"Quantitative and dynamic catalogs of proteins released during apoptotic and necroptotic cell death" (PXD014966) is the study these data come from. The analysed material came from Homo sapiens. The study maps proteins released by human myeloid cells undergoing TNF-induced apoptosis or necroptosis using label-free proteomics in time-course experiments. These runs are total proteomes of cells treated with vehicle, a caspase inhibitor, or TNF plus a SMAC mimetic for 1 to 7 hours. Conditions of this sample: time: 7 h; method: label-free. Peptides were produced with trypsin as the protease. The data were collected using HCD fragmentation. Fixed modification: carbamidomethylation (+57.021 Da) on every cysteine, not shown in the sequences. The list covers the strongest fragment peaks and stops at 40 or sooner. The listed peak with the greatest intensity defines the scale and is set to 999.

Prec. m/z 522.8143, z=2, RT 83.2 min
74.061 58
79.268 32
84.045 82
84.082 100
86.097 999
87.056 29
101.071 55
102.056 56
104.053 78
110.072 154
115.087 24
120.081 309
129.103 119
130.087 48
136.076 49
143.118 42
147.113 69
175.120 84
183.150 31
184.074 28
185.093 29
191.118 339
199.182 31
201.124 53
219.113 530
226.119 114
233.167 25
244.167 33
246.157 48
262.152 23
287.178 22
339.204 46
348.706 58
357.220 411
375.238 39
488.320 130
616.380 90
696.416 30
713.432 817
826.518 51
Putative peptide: AFIPQLLSR 0.99
PTMs: none
Calculated mass: 1043.6128 Da
Matched intensity: 79%
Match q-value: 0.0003
Protein match: Insulin-degrading enzyme (IDE, P14735)
Location: 714-722
Residues whose order the peaks leave open: A1-F2
Assignments: 86.097 = imm. L/I, 713.432 = y6, 219.113 = b2, 357.220 = y6(2+), 191.118 = a2, 120.081 = imm. F, 488.320 = y4, 226.119 = int(PQ), 616.380 = y5, 175.120 = y1, 84.045 = imm. Q-NH3, 348.706 = y6-NH3(2+), 101.071 = imm. Q, 201.124 = int(LS), 826.518 = y7, 339.204 = int(IPQ), 375.238 = y3, 262.152 = y2